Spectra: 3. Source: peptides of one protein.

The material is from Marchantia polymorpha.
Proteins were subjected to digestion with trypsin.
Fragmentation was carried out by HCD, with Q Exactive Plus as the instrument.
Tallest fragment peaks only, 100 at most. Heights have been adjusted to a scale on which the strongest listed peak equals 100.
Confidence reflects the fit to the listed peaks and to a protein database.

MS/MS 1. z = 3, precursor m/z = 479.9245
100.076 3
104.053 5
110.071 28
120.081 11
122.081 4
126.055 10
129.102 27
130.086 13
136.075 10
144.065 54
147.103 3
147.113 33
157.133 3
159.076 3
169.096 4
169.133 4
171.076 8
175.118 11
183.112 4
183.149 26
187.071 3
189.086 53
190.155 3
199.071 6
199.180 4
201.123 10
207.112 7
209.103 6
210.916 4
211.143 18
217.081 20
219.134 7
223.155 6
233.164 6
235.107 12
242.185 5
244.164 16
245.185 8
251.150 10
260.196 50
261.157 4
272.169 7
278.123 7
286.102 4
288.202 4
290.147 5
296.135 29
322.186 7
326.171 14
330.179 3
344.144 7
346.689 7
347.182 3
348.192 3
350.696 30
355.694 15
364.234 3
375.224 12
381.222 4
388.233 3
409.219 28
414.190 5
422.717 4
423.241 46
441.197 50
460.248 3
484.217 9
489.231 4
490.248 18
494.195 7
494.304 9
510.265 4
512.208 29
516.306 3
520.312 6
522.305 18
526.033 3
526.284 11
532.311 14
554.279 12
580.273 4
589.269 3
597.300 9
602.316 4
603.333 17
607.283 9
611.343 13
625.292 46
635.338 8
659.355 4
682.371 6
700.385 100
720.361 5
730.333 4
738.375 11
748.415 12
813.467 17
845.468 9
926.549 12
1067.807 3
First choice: DTSAHLIPLDDLK
Match confidence: 99%
Could also be: -
Peak labels: y6 at 700.385, a2 at 189.086, internal PLDD at 441.197, y2 at 260.196, b6 at 625.292, y1 at 147.113, y6^2 at 350.696, internal SAH at 296.135, b5 at 512.208, internal SAHL at 409.219, immonium H at 110.071, y1-H2O at 129.102, internal IP-CO at 183.149, b2 at 217.081, internal IP at 211.143, y4 at 490.248, y7 at 813.467, y5 at 603.333, internal PLD at 326.171, y9^2 at 532.311, y1-NH3 at 130.086, y11^2 at 611.343, internal PLDDL at 554.279, y3 at 375.224, y8 at 926.549, b7 at 738.375, internal HL at 251.150, a5 at 484.217, a6 at 597.300, b6-H2O at 607.283, b5-H2O at 494.195, internal AHL at 322.186, internal SAH-H2O at 278.123, internal LDD at 344.144, internal HL-CO at 223.155, b2-H2O at 199.071, internal AH at 209.103, y6-H2O at 682.371, b7-H2O at 720.361, y2-H2O at 242.185, b3-H2O at 286.102, internal HLI at 364.234, internal SA at 159.076

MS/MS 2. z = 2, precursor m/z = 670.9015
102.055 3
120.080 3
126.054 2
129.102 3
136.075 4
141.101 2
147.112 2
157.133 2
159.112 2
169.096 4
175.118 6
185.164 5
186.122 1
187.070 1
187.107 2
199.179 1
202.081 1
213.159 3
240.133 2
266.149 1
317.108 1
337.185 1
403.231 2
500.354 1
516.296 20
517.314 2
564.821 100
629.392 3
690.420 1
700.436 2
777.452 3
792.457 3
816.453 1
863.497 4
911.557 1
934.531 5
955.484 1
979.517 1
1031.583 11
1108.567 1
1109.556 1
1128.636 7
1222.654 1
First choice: LVPPAAYELVLR
Match confidence: 99%
Could also be: -
Peak labels: y10^2 at 564.821, y9^2 at 516.296, y9 at 1031.583, y10 at 1128.636, y1 at 175.118, y8 at 934.531, a2 at 185.164, y7 at 863.497, immonium Y at 136.075, internal PA at 169.096, immonium E at 102.055, y5 at 629.392, y6 at 792.457, b2 at 213.159, internal PA-CO at 141.101, internal PAA at 240.133, y4 at 500.354, internal PPA at 266.149, internal PPAA at 337.185

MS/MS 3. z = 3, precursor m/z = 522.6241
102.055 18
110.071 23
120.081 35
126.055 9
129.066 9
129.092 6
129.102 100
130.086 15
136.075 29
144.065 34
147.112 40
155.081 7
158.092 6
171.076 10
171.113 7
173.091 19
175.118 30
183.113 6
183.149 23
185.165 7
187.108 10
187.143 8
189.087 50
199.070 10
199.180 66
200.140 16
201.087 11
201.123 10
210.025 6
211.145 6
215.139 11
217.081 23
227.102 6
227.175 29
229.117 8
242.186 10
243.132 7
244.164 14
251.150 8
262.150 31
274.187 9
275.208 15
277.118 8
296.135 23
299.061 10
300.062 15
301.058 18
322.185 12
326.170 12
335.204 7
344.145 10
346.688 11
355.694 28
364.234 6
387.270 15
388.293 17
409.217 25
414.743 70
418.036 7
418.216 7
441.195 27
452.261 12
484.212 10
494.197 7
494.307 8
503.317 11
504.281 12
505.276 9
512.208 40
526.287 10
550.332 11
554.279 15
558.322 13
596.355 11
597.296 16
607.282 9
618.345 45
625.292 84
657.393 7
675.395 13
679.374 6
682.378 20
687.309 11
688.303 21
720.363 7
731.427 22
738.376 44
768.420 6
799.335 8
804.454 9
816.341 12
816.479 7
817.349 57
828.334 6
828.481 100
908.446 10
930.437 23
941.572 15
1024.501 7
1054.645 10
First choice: DTSAHLIPLDDLKK
Match confidence: 99%
Could also be: -
Peak labels: y7 at 828.481, y1-H2O at 129.102, b6 at 625.292, y7^2 at 414.743, a2 at 189.087, y5 at 618.345, b7 at 738.376, b5 at 512.208, y1 at 147.112, internal PLDD at 441.195, b8-H2O^2 at 409.217, internal SAH at 296.135, immonium H at 110.071, b2 at 217.081, y6 at 731.427, internal PLDDLK at 682.378, y3 at 388.293, a6 at 597.296, y8 at 941.572, y2 at 275.208, internal PLDDL at 554.279, y1-NH3 at 130.086, y12^2 at 675.395, internal AHL at 322.185, internal PLD at 326.170, y4 at 503.317, y10^2 at 596.355, internal LDD at 344.145, y9 at 1054.645, b2-H2O at 199.070, a5 at 484.212, b6-H2O at 607.282, b7-H2O at 720.363, b5-H2O at 494.197, b8^2 at 418.216, internal HLI at 364.234

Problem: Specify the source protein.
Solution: Uncharacterized protein (AXG93_4324s1310, A0A176VZX2).

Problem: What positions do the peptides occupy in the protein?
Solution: LVPPAAYELVLR (374-385), DTSAHLIPLDDLK (490-502), DTSAHLIPLDDLKK (490-503).

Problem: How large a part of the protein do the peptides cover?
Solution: 26 of 591 residues (4%).